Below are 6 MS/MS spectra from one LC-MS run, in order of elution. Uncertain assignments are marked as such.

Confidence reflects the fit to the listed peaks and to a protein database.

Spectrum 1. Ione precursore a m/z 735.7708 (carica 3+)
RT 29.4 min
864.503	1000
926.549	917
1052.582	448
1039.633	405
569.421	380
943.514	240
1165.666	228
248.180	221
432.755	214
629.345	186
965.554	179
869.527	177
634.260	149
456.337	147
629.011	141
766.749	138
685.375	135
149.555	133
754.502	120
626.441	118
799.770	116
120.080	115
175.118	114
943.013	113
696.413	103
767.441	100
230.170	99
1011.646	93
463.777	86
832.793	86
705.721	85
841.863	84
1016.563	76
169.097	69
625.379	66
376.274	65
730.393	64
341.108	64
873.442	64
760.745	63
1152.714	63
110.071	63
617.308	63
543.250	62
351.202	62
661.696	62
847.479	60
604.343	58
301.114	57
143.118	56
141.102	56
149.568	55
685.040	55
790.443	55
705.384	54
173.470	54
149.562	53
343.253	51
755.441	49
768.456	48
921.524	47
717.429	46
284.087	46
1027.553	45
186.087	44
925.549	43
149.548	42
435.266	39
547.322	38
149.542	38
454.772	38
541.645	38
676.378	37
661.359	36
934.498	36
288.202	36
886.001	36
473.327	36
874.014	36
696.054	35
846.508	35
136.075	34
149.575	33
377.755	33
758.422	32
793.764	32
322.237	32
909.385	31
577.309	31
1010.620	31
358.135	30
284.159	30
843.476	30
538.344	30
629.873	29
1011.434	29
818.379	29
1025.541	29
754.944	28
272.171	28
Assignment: [TMT6plex]-LLIGQN[Deamidated]GILSTPAASHLIR as its M+1 isotope (probable, 90%)
Mods: a TMT 6/10/11-plex tag on the N-terminus and deamidation on N6
Molecular formula: C96[13C]4H171N26[15N]O28
Bonds covered: 16 of 18
Interpreted peaks:
m/z 110.071: Imm-H
m/z 141.102: int(PA-CO)
m/z 169.097: int(PA)
m/z 175.118: y(1)
m/z 186.087: int(GQ)
m/z 230.170: whole tag
m/z 288.202: y(2)
m/z 301.114: int(GQN[Deamidated])
m/z 343.253: b(1)
m/z 358.135: int(GQN[Deamidated]G)
m/z 432.755: y(8) 2+
m/z 456.337: b(2)
m/z 538.344: y(4)
m/z 569.421: b(3)
m/z 577.309: int(PAASHL)
m/z 625.379: y(5)
m/z 626.441: b(4)
m/z 696.413: y(6)
m/z 754.502: b(5)
m/z 847.479: y(8)-NH3
m/z 864.503: y(8)
m/z 869.527: b(6)
m/z 926.549: b(7)
m/z 965.554: y(9)
m/z 1039.633: b(8)
m/z 1052.582: y(10)
m/z 1152.714: b(9)
m/z 1165.666: y(11)

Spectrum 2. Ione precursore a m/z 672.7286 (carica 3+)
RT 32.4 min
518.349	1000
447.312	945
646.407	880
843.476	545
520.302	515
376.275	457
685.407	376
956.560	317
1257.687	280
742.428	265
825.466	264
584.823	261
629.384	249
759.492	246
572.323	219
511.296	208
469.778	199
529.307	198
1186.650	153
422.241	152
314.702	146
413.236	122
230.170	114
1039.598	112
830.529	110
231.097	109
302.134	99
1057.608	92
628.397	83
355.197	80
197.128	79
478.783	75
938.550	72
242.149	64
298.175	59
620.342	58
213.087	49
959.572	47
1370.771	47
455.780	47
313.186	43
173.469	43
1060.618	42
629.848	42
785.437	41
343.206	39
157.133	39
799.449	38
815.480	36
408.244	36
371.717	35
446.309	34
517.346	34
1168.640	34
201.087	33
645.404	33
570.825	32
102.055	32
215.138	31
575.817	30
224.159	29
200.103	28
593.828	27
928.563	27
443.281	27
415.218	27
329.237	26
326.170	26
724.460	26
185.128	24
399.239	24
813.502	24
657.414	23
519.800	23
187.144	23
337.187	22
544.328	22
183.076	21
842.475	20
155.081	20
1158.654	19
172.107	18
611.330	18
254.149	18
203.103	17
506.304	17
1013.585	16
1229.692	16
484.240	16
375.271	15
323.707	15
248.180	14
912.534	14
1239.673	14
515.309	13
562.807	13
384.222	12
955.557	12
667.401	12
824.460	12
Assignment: [TMT6plex]-VNQ[Deamidated]IGTLTEAIQAAK[TMT6plex] (favoured, 80%); or [TMT6plex]-VN[Deamidated]QIGTLTEAIQAAK[TMT6plex] (outside chance, 20%)
Interpreted peaks (first sequence):
m/z 102.055: Imm-E
m/z 157.133: int(AI-CO)
m/z 172.107: int(QA-CO)
m/z 183.076: int(EA-H2O)
m/z 185.128: int(AI)
m/z 187.144: int(TL-CO)
m/z 197.128: int(TL-H2O)
m/z 200.103: int(QA)
m/z 201.087: int(EA)
m/z 203.103: int(TE-CO)
m/z 213.087: int(TE-H2O)
m/z 215.138: int(TL)
m/z 224.159: y(2) 2+
m/z 230.170: whole tag
m/z 231.097: int(TE)
m/z 242.149: int(IQ)
m/z 302.134: int(TEA)
m/z 313.186: int(AIQ)
m/z 323.707: y(4) 2+
m/z 329.237: b(1)
m/z 376.275: y(1)
m/z 384.222: int(AIQA)
m/z 415.218: int(LTEA)
m/z 443.281: b(2)
m/z 447.312: y(2)
m/z 518.349: y(3)
m/z 544.328: a(3)
m/z 572.323: b(3)
m/z 628.397: y(4)-H2O
m/z 629.384: y(4)-NH3
m/z 646.407: y(4)
m/z 657.414: a(4)
m/z 667.401: b(4)-H2O
m/z 685.407: b(4)
m/z 742.428: b(5)
m/z 759.492: y(5)
m/z 813.502: y(6)-NH3
m/z 815.480: a(6)
m/z 825.466: b(6)-H2O
m/z 830.529: y(6)
m/z 843.476: b(6)
m/z 928.563: a(7)
m/z 938.550: b(7)-H2O
m/z 956.560: b(7)
m/z 959.572: y(7)
m/z 1039.598: b(8)-H2O
m/z 1057.608: b(8)
m/z 1060.618: y(8)
m/z 1158.654: a(9)
m/z 1168.640: b(9)-H2O
m/z 1186.650: b(9)
m/z 1229.692: a(10)
m/z 1239.673: b(10)-H2O
m/z 1257.687: b(10)
m/z 1370.771: b(11)

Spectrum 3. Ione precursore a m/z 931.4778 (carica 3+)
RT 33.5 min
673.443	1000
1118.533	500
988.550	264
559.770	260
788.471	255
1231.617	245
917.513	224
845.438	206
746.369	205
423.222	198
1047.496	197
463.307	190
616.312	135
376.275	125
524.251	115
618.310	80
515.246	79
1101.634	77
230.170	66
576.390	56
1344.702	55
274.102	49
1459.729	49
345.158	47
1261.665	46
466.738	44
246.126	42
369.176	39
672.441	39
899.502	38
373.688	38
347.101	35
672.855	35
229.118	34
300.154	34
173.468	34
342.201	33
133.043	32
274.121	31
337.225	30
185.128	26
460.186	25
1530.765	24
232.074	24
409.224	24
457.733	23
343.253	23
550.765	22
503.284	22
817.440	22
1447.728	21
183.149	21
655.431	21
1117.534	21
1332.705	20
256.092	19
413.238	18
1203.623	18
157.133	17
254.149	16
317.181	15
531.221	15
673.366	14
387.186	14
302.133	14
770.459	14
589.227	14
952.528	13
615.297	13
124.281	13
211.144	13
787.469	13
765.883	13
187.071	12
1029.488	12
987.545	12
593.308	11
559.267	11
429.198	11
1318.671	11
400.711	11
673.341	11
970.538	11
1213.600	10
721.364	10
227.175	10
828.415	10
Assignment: [TMT6plex]-IC[Carbamidomethyl]DQVSDAILDAC[Carbamidomethyl]LAEDPLSK[TMT6plex] as its M+1 isotope (secure, 99%)
Mods: a TMT 6/10/11-plex tag on the N-terminus, carbamidomethylation on C2, carbamidomethylation on C13 and a TMT 6/10/11-plex tag on K21
Molecular formula: C113[13C]8H201N27[15N]2O41S2
Bonds covered: 19 of 20
Interpreted peaks:
m/z 133.043: Imm-C(cam)
m/z 157.133: int(AI-CO)
m/z 183.149: int(PL-CO)
m/z 185.128: int(AI)
m/z 187.071: int(DA)
m/z 211.144: int(PL)
m/z 227.175: int(IL)
m/z 229.118: int(LD)
m/z 230.170: whole tag
m/z 232.074: int(AC[Carbamidomethyl])
m/z 246.126: int(C[Carbamidomethyl]L-CO)
m/z 256.092: int(SDA-H2O)
m/z 274.102: int(SDA)
m/z 274.121: int(C[Carbamidomethyl]L)
m/z 300.154: int(DAI)
m/z 302.133: int(VSD)
m/z 337.225: y(4) 2+
m/z 342.201: int(ILD)
m/z 343.253: b(1)
m/z 345.158: int(AC[Carbamidomethyl]L)
m/z 347.101: int(DAC[Carbamidomethyl])
m/z 376.275: y(1)
m/z 387.186: int(SDAI)
m/z 413.238: int(DAIL)
m/z 429.198: int(LAED)
m/z 460.186: int(LDAC[Carbamidomethyl])
m/z 463.307: y(2)
m/z 503.284: b(2)
m/z 576.390: y(3)
m/z 618.310: b(3)
m/z 655.431: y(4)-H2O
m/z 673.443: y(4)
m/z 746.369: b(4)
m/z 770.459: y(5)-H2O
m/z 788.471: y(5)
m/z 817.440: a(5)
m/z 828.415: b(5)-NH3
m/z 845.438: b(5)
m/z 899.502: y(6)-H2O
m/z 917.513: y(6)
m/z 970.538: y(7)-H2O
m/z 988.550: y(7)
m/z 1029.488: b(7)-H2O
m/z 1047.496: b(7)
m/z 1101.634: y(8)
m/z 1118.533: b(8)
m/z 1203.623: a(9)
m/z 1213.600: b(9)-H2O
m/z 1231.617: b(9)
m/z 1261.665: y(9)
m/z 1332.705: y(10)
m/z 1344.702: b(10)
m/z 1447.728: y(11)
m/z 1459.729: b(11)
m/z 1530.765: b(12)

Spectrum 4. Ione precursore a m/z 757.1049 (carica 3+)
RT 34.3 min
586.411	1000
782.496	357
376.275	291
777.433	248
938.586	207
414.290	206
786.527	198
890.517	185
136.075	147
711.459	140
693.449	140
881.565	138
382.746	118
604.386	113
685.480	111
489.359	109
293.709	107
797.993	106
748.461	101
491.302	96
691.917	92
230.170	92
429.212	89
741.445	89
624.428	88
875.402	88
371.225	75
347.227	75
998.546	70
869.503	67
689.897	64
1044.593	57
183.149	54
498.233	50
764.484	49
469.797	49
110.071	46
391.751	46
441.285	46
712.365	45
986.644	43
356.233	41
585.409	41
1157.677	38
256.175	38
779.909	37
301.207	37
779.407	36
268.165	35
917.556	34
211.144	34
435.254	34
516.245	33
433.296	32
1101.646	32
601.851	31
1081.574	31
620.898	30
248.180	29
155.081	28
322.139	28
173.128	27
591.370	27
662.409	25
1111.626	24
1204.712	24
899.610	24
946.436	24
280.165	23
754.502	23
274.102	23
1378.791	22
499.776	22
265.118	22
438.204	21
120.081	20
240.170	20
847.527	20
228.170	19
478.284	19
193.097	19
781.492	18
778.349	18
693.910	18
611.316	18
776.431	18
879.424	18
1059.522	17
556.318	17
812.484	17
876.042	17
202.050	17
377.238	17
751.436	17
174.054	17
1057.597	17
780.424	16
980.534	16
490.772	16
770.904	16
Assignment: [TMT6plex]-FTIADIPGLIEGAHLDK[TMT6plex] as its M+1 isotope (secure, 99%)
Mods: a TMT 6/10/11-plex tag on the N-terminus and a TMT 6/10/11-plex tag on K17
Molecular formula: C99[13C]8H172N22[15N]2O29
Bonds covered: 15 of 16
Interpreted peaks:
m/z 110.071: Imm-H
m/z 120.081: Imm-F
m/z 230.170: whole tag
m/z 268.165: int(IPG)
m/z 371.225: y(4) 2+
m/z 376.275: y(1)
m/z 377.238: b(1)
m/z 435.254: y(6) 2+
m/z 478.284: b(2)
m/z 490.772: y(7)-H2O 2+
m/z 491.302: y(2)
m/z 499.776: y(7) 2+
m/z 556.318: y(8) 2+
m/z 591.370: b(3)
m/z 604.386: y(3)
m/z 662.409: b(4)
m/z 689.897: y(11) 2+
m/z 741.445: y(4)
m/z 777.433: b(5)
m/z 812.484: y(5)
m/z 869.503: y(6)
m/z 890.517: b(6)
m/z 980.534: y(7)-H2O
m/z 998.546: y(7)
m/z 1044.593: b(8)
m/z 1111.626: y(8)
m/z 1157.677: b(9)
m/z 1378.791: y(11)

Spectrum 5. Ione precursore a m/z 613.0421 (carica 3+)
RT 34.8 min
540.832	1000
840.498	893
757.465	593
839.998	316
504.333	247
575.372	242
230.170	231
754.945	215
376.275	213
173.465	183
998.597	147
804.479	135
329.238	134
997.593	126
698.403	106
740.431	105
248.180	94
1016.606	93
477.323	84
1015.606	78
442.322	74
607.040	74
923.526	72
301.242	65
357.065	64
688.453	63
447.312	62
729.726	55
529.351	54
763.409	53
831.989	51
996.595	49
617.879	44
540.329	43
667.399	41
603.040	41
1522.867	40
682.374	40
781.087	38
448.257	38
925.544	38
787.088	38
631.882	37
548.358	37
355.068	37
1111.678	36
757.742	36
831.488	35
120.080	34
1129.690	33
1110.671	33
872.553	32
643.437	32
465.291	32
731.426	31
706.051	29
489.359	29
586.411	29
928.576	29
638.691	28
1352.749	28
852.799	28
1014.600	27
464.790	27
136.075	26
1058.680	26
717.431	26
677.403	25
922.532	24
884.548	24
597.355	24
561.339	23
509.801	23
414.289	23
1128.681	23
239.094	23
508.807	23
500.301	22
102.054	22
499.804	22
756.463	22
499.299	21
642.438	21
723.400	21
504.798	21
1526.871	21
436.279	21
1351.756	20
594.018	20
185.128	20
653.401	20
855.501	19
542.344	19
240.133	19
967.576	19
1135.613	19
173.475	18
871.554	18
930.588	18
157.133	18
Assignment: unassigned

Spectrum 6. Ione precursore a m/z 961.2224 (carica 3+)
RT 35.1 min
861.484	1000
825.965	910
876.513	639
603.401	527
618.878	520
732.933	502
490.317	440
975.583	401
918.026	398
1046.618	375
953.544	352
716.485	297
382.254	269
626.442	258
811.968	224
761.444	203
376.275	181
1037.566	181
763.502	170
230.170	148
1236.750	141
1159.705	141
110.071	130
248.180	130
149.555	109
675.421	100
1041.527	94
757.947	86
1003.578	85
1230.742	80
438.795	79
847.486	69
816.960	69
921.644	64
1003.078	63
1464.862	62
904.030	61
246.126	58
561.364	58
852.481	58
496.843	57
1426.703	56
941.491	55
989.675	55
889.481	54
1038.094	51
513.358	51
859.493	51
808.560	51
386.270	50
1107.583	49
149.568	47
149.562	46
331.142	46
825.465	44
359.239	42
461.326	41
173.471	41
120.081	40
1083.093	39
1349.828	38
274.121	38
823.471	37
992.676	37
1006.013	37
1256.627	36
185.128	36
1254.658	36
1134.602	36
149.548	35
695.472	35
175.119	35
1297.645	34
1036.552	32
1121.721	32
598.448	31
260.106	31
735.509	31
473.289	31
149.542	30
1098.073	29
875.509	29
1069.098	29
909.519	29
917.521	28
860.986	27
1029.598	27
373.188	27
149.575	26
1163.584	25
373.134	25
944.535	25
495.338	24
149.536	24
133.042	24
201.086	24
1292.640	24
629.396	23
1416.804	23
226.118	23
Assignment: [TMT6plex]-RPLVIIAEDIDGEALAVC[Carbamidomethyl]ILNK[TMT6plex] as its M+1 isotope (secure, 99%)
Mods: a TMT 6/10/11-plex tag on the N-terminus, carbamidomethylation on C18 and a TMT 6/10/11-plex tag on K22
Molecular formula: C123[13C]8H224N30[15N]2O37S
Bonds covered: 19 of 21
Interpreted peaks:
m/z 133.042: Imm-C(cam)
m/z 185.128: int(IA)
m/z 201.086: int(AE)
m/z 230.170: whole tag
m/z 246.126: int(C[Carbamidomethyl]I-CO)
m/z 260.106: int(VC[Carbamidomethyl])
m/z 274.121: int(C[Carbamidomethyl]I)
m/z 331.142: int(AVC[Carbamidomethyl])
m/z 373.134: int(DGEA)
m/z 373.188: int(VC[Carbamidomethyl]I)
m/z 376.275: y(1)
m/z 386.270: b(1)
m/z 461.326: b(6) 2+
m/z 473.289: y(2)-NH3
m/z 490.317: y(2)
m/z 496.843: b(7) 2+
m/z 561.364: b(8) 2+
m/z 603.401: y(3)
m/z 618.878: b(9) 2+
m/z 675.421: b(10) 2+
m/z 695.472: b(4)
m/z 716.485: y(4)
m/z 732.933: b(11) 2+
m/z 761.444: b(12) 2+
m/z 808.560: b(5)
m/z 816.960: b(13)-H2O 2+
m/z 825.965: b(13) 2+
m/z 852.481: b(14)-H2O 2+
m/z 859.493: y(5)-NH3
m/z 861.484: b(14) 2+
m/z 876.513: y(5)
m/z 909.519: b(15)-NH3 2+
m/z 918.026: b(15) 2+
m/z 921.644: b(6)
m/z 944.535: b(16)-H2O 2+
m/z 953.544: b(16) 2+
m/z 975.583: y(6)
m/z 992.676: b(7)
m/z 1003.078: b(17) 2+
m/z 1003.578: b(17) 2+ M+1
m/z 1029.598: y(7)-NH3
m/z 1046.618: y(7)
m/z 1083.093: b(18) 2+
m/z 1121.721: b(8)
m/z 1159.705: y(8)
m/z 1230.742: y(9)
m/z 1236.750: b(9)
m/z 1349.828: b(10)
m/z 1416.804: y(11)
m/z 1464.862: b(11)

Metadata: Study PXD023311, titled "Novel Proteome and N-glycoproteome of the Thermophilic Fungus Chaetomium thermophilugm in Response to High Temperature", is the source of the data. Organism: Thermochaetoides thermophila. The proteins were cleaved with trypsin. Fragment spectra were generated by HCD and measured on Q Exactive Plus.